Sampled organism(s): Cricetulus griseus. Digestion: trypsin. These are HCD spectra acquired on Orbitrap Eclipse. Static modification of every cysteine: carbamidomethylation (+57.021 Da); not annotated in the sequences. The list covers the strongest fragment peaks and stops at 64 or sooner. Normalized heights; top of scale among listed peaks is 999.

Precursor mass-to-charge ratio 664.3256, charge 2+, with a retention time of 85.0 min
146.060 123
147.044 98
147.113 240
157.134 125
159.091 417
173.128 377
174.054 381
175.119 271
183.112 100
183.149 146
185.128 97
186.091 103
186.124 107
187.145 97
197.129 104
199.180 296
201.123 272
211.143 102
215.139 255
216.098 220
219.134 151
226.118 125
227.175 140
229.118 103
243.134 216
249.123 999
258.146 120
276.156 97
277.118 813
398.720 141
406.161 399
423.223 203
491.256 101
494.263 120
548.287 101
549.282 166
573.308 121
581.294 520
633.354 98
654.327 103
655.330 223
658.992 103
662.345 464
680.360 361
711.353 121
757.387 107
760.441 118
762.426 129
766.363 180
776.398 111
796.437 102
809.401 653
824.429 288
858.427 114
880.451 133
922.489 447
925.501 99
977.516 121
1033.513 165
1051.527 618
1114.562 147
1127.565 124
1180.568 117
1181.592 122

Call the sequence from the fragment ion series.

The neutral mass of the precursor (m/z 664.3256, 2+) is 1326.637 Da.

For the y series, read from the C-terminus and start from water plus a proton (19.018):
y1 147.113: +128.095 = K
y2 276.156: +129.043 = E
y3 423.223: +147.067 = F
y4 494.263: +71.040 = A
y5 581.294: +87.031 = S
y6 680.360: +99.066 = V
y7 809.401: +129.041 = E
y8 922.489: +113.088 = L/I
y9 1051.527: +129.038 = E
y10 1180.568: +129.041 = E
Gap from the last y ion to MH+: 147.08 = F

Beginning at a proton (1.007), read the b ions from the N-terminus:
b2 277.118: +276.111 = a gap, perhaps E + F
b3 406.161: +129.043 = E

It matches FEELEVSAFEK, which is 1326.634 Da by calculation. The mass differences alone cannot distinguish L from I.

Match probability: 0.99
Peak identities: y1 (147.113) | int. EV-CO (201.123) | int. EL-CO (215.139) | int. EV (229.118) | int. EL (243.134) | a2 (249.123) | y2-H2O (258.146) | y2 (276.156) | b2 (277.118) | b3 (406.161) | y3 (423.223) | y4 (494.263) | y5 (581.294) | y6-H2O (662.345) | y6 (680.360) | y7 (809.401) | y8 (922.489) | y9-H2O (1033.513) | y9 (1051.527) | y10 (1180.568)